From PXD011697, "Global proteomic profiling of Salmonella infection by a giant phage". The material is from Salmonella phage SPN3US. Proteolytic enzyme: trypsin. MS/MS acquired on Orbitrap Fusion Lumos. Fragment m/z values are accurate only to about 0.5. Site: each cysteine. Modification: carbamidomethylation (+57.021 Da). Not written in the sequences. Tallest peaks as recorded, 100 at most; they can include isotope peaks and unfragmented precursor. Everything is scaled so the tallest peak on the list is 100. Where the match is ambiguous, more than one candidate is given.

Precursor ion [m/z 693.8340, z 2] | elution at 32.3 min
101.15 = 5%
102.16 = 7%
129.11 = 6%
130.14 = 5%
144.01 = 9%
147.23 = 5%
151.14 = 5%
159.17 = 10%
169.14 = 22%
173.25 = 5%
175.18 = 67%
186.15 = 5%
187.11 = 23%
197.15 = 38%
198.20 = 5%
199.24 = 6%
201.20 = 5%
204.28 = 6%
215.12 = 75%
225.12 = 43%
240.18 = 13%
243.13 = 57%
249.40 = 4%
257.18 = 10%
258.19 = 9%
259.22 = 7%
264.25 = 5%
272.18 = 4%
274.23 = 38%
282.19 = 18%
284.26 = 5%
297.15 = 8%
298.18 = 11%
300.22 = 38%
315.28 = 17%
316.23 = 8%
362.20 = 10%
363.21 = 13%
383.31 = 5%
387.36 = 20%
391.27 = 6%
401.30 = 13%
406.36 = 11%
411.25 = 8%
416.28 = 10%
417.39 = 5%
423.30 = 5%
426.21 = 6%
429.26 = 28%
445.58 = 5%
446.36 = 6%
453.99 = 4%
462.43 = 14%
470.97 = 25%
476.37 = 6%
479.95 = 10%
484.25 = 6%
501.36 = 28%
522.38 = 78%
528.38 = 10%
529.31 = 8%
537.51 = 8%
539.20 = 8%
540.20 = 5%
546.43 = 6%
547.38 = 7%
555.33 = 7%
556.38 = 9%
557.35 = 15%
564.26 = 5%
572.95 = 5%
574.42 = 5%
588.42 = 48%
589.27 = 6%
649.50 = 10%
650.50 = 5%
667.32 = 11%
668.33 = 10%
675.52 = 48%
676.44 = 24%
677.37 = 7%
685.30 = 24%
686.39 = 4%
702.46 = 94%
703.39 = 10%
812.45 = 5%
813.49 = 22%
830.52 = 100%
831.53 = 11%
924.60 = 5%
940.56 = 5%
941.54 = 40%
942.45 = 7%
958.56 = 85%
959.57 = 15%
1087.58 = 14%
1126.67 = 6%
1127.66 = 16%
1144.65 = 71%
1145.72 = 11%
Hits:
1) [+42.0106]-AEGEQQNSNLVR, probability 75%
2) another sequence or form, probability 25%
Neutral mass: 1385.653 Da
Interpreted peaks: 175.18 y1, 215.12 a2, 225.12 b2-18, 243.13 b2, 257.18 y2-17, 272.18 a3, 274.23 y2, 282.19 b3-18, 300.22 b3, 387.36 y3, 401.30 a4, 411.25 b4-18, 429.26 b4, 470.97 y8-18^2, 479.95 y8^2, 501.36 y4, 539.20 b5-18, 557.35 b5, 572.95 y10^2, 588.42 y5, 589.27 y5+i, 667.32 b6-18, 685.30 b6, 686.39 b6+i, 702.46 y6, 703.39 y6+i, 812.45 y7-18, 813.49 y7-17, 830.52 y7, 831.53 y7+i, 940.56 y8-18, 941.54 y8-17, 942.45 y8-17+i, 958.56 y8, 959.57 y8+i, 1087.58 y9, 1126.67 y10-18, 1127.66 y10-17, 1144.65 y10, 1145.72 y10+i